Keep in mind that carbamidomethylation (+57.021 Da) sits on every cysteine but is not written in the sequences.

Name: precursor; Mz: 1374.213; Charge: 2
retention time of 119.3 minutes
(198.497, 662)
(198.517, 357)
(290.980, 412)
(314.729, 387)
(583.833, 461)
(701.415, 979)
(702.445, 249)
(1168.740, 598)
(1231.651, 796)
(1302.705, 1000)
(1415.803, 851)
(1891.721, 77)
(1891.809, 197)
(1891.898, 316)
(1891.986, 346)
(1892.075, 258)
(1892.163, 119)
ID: SAEIQEVVFDDVIASCGLLGGLDVIK
Probability: 60%
Identified fragments: 701.415 is y7 | 1231.651 is y12 | 1302.705 is y13 | 1415.803 is y14 | 1891.986 is y18

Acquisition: Sample organism: Sordaria macrospora. Sample conditions: strain: R19027 (wild type); genotype: wild type; genome: PRJNA391581; material: mycelium; time: 7 days; medium: BMM liquid medium; method: trypsin digestion, pH 8. The digesting enzyme was trypsin.